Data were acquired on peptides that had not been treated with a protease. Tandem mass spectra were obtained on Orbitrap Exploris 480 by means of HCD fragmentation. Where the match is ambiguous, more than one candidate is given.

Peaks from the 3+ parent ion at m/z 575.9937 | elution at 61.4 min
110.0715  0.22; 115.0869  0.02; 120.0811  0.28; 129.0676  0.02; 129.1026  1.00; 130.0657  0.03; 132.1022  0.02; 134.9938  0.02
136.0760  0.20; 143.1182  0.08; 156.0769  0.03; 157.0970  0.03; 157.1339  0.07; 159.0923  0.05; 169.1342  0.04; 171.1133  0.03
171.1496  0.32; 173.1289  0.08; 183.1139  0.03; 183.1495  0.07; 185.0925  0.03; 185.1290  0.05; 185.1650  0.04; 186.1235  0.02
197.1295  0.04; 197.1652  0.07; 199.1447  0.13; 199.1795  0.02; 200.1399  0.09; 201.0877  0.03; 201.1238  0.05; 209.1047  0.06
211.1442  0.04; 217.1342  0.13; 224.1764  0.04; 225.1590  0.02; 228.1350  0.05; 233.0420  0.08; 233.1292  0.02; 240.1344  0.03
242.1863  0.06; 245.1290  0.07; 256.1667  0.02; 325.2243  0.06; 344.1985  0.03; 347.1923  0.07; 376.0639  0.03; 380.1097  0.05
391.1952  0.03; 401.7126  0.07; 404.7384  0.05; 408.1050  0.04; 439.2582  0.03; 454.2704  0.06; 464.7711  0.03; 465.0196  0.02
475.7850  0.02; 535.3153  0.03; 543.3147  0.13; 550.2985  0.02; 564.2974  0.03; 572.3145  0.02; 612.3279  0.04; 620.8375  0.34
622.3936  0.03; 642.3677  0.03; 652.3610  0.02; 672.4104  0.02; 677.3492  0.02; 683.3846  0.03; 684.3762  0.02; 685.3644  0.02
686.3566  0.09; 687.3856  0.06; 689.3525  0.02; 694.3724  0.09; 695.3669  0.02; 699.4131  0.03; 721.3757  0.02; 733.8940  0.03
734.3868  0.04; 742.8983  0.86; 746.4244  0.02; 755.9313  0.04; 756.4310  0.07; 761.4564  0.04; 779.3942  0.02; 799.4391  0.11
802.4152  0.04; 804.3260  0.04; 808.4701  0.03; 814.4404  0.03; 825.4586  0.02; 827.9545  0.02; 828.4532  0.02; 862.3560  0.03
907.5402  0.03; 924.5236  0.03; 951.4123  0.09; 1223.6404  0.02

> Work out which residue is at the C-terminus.
Leucine or isoleucine, i.e. L/I.

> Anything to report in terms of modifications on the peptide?
No, none to report.

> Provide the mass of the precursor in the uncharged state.
1724.959 Da, i.e. (m/z − 1.00728) × 3.

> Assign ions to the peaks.
- 132.1022: y1
- 687.3856: y5
- 344.1985: y5++
- 802.4152: y6
- 401.7126: y6++
- 572.3145: y9++
- 620.8375: y10++
- 694.3724: y11++
- 742.8983: y12++
- 799.4391: y13++
- 242.1863: b2
- 1223.6404: y10-NH3
- 612.3279: y10-NH3++
- 685.3644: y11-H2O++
- 733.8940: y12-H2O++
- 734.3868: y12-NH3++
- 224.1764: b2-H2O
- 225.1590: b2-NH3
- 454.2704: b8-NH3++
- 439.2582: PIID internal
- 120.0811: immonium F

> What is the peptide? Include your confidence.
{"KLPFPIIDDRNREL": "99%"}

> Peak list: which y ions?
y1, y5, y6, y9, y10, y11, y12 and y13.

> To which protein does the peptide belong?
Peroxiredoxin-6 (PRDX6, P30041, Homo sapiens), residues 97 to 110.